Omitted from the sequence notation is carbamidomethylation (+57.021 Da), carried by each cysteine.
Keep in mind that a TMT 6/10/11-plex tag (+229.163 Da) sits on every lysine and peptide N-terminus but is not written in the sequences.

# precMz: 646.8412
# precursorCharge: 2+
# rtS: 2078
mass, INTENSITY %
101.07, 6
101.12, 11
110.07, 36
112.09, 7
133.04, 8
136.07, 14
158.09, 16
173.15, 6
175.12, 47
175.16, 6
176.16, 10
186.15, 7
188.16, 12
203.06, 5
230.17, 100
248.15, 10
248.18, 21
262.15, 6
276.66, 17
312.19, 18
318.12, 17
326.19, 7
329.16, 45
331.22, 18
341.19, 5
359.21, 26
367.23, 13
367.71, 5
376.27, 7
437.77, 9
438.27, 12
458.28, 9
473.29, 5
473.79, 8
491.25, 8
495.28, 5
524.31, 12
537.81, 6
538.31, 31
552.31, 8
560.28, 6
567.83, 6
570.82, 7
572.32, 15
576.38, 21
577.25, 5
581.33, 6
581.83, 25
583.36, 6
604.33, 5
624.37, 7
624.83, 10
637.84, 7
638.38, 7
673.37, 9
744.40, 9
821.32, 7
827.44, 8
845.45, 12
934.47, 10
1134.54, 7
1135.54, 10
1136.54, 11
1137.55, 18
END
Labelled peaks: y1 +R (175.12) | y8 (934.47) | b1 +E (359.21) | b2 +V (458.28) | b3 +N (572.32) | b4 +T (673.37) | b5 +A (744.40) | b6 +T (845.45) | y1-NH3 (158.09) | y2-NH3 (318.12) | b6-H2O (827.44) | a1 (331.22) | parent-H2O++ (637.84) | imm R-NH3 (112.09) | imm C(cam) (133.04) | tag ion (230.17)
Assignment: EVNTATLCR
Confidence: 99%
Modified residues: only the fixed ones | Formula: C50[13C]4H94N15[15N]O18S | Precursor mass error: -6.1 ppm | Intensity explained: 37% | Bonds covered: 7 of 8 | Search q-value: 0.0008 | Organism: Mus musculus | Residues the ladder does not order: L7-C8

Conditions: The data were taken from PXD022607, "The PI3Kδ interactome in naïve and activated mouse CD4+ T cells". Biological source: Mus musculus. Recorded for this sample: material: CD4+ T cell blasts; extract: streptavidin affinity purification; mixed: p110δ-AviTag vs control pull-down, unstimulated vs TCR-stimulated. Proteins were cut into peptides with trypsin. Instrument used: Q Exactive Plus. Fragmentation used: HCD.